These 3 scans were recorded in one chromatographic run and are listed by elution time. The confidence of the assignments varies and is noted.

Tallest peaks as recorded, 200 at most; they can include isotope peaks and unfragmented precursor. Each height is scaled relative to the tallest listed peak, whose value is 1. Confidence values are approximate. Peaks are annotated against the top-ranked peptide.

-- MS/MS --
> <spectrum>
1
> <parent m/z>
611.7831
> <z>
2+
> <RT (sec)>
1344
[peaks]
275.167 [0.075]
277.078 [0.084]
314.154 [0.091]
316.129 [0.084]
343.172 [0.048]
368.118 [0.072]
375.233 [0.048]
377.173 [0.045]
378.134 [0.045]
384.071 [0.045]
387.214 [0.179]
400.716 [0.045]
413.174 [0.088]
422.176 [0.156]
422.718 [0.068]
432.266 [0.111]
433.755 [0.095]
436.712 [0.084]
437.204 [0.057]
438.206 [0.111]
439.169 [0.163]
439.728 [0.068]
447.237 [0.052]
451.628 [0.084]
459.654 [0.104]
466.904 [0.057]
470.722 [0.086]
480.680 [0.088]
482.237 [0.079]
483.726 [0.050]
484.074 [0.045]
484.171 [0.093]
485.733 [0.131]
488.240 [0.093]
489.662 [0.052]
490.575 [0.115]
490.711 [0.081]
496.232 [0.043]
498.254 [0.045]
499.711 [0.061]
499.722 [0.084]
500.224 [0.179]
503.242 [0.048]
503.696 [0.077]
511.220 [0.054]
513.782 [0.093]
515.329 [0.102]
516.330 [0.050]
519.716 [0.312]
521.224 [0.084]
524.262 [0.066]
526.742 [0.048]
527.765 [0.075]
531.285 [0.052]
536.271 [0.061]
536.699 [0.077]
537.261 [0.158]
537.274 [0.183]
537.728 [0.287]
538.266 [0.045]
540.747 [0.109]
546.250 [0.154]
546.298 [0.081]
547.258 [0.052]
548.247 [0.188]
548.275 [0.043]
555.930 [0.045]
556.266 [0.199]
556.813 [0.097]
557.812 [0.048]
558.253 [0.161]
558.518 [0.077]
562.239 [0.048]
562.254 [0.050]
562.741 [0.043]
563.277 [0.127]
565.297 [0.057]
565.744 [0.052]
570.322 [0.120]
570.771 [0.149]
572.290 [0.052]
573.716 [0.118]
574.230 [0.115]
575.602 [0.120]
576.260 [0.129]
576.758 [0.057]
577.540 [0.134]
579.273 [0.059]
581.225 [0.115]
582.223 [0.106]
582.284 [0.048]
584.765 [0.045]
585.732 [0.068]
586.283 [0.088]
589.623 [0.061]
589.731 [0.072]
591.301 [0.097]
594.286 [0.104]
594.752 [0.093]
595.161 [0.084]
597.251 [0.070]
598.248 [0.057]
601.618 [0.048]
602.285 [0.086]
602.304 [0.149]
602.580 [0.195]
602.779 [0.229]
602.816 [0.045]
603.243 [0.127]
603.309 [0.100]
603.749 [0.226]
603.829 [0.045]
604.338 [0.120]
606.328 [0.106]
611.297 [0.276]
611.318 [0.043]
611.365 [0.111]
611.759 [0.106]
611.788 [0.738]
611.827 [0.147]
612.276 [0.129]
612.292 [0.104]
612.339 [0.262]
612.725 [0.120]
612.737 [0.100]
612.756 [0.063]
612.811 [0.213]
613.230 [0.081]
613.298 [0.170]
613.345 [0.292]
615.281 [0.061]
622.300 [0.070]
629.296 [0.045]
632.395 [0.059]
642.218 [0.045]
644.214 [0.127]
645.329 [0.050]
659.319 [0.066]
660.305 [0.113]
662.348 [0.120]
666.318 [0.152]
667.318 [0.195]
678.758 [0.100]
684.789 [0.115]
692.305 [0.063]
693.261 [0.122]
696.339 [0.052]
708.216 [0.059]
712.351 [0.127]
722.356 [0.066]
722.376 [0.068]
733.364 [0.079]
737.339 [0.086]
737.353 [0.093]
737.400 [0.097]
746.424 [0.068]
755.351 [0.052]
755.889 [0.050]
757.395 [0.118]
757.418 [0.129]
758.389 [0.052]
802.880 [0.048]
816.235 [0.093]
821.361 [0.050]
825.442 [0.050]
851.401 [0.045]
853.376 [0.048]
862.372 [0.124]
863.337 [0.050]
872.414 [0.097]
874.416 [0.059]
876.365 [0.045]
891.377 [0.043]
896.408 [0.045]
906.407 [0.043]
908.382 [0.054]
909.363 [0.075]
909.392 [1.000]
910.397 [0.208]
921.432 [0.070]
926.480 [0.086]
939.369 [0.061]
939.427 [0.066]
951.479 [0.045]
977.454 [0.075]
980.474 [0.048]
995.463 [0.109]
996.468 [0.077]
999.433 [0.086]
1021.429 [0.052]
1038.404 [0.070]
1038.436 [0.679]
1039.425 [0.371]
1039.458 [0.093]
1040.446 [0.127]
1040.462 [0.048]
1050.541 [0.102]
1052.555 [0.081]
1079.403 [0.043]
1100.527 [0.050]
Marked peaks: nothing assigned
Putative peptide: unknown

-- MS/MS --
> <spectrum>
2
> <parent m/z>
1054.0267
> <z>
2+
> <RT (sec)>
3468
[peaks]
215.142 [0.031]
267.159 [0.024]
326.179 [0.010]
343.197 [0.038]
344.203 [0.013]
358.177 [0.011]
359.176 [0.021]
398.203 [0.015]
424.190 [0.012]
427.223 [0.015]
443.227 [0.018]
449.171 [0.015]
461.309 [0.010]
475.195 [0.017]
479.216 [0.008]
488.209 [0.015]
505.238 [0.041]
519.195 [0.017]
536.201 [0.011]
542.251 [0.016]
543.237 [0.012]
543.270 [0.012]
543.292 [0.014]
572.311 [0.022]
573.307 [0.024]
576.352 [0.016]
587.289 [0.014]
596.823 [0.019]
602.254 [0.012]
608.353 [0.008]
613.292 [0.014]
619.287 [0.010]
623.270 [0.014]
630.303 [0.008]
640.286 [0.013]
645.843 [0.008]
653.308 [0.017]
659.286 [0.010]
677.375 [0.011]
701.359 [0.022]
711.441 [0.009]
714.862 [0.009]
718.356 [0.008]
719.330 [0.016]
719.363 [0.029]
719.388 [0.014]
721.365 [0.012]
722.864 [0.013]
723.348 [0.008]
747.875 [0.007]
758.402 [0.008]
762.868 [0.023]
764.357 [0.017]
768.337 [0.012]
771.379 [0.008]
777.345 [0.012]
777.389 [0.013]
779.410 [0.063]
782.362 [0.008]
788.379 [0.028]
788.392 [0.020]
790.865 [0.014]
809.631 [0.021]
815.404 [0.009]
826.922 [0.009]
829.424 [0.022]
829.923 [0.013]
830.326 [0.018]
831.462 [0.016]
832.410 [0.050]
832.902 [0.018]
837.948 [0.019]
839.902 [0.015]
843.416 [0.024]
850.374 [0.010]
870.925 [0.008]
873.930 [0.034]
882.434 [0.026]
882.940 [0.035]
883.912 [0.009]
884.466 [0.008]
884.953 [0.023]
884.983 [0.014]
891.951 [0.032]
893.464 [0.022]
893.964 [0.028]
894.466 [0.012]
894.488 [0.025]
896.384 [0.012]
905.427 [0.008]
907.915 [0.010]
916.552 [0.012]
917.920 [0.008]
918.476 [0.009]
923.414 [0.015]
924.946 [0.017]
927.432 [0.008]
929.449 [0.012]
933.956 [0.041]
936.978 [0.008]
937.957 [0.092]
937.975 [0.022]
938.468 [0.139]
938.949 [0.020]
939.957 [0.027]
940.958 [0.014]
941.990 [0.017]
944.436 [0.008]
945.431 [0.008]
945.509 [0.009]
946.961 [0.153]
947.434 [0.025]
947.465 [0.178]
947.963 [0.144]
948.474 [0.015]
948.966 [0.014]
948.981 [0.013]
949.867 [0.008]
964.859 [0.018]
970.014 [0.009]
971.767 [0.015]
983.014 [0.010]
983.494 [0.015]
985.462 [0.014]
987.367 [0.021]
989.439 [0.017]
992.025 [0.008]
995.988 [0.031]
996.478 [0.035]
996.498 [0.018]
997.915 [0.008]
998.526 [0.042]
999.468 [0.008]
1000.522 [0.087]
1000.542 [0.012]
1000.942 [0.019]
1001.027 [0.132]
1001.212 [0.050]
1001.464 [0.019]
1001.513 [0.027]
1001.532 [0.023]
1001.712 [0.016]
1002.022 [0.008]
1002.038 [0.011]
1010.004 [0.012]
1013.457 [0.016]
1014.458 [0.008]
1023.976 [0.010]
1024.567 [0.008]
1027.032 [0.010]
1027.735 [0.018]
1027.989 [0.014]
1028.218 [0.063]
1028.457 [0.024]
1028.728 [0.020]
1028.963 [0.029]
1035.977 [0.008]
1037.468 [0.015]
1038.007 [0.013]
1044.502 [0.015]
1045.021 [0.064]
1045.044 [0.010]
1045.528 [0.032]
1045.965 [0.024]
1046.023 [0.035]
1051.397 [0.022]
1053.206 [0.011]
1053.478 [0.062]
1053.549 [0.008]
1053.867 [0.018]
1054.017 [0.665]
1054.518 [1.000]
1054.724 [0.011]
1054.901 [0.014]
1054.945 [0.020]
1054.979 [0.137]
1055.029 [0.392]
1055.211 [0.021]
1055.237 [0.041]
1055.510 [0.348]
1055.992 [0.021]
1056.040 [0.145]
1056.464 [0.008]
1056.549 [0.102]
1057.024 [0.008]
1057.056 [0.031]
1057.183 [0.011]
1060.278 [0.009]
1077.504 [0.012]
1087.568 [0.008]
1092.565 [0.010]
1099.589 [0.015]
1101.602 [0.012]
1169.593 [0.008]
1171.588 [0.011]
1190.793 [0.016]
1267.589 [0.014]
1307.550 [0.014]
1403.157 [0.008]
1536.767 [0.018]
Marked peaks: nothing assigned
Putative peptide: no reliable match

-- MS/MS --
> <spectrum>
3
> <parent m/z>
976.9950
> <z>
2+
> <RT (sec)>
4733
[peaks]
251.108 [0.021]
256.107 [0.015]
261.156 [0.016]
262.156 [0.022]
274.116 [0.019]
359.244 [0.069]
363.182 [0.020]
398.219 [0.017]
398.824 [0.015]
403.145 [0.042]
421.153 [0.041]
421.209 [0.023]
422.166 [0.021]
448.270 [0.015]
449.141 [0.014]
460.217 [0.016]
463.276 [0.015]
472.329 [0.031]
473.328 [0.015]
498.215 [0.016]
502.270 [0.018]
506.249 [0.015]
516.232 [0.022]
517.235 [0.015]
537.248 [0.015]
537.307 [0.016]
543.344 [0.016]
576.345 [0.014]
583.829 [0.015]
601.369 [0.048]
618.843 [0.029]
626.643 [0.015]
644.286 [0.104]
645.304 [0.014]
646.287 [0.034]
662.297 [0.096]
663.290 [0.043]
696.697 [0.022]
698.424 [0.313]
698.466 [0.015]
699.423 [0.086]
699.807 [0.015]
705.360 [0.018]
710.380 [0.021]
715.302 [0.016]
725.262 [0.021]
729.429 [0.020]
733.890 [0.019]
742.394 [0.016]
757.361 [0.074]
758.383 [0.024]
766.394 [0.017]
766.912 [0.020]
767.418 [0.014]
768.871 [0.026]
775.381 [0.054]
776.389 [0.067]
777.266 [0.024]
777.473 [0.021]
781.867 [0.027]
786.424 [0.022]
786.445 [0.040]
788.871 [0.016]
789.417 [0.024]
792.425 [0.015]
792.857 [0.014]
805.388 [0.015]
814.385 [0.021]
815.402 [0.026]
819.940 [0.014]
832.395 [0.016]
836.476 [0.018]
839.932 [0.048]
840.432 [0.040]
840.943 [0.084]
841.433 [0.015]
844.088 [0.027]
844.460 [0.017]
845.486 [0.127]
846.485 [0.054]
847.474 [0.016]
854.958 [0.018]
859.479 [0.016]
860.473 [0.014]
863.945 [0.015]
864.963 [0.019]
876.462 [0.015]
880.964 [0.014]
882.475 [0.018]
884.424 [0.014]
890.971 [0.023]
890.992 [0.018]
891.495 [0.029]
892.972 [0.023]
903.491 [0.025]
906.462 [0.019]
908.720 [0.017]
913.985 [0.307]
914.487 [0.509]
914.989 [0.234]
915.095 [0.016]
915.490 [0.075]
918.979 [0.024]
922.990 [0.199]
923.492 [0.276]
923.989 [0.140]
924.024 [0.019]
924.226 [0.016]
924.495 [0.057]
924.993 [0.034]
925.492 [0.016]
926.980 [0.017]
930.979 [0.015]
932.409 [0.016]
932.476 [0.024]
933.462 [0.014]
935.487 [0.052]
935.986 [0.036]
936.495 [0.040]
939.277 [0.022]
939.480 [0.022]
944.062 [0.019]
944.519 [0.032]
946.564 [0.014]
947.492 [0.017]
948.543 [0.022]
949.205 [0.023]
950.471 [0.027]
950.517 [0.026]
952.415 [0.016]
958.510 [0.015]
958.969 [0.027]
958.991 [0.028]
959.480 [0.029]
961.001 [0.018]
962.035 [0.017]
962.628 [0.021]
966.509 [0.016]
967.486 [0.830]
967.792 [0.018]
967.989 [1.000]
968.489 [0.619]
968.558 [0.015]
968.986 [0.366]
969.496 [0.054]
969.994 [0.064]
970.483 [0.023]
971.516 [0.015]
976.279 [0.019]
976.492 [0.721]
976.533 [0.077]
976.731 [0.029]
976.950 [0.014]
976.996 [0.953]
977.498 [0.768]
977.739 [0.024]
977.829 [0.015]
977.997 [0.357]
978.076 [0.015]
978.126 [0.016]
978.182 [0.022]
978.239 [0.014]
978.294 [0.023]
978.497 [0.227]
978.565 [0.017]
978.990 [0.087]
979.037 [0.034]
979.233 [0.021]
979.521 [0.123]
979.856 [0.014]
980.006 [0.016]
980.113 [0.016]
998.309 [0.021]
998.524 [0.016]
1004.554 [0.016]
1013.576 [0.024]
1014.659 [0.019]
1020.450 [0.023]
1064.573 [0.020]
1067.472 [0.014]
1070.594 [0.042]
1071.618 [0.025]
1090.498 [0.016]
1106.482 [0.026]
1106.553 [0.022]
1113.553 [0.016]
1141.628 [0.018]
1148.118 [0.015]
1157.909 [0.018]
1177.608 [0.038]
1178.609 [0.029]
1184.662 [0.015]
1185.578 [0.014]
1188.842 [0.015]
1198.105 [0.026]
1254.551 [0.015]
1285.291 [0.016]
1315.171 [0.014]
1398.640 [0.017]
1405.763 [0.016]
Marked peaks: nothing assigned
Putative peptide: unidentified

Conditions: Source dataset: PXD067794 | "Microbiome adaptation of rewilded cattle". Origin (species): Bos taurus. The sample: material: feces; setting: rewilded free-ranging herd, forest and coastal foraging; extract: microbial cell protein, in-gel tryptic digest. The proteins had been digested by trypsin. MS/MS acquired on timsTOF Pro.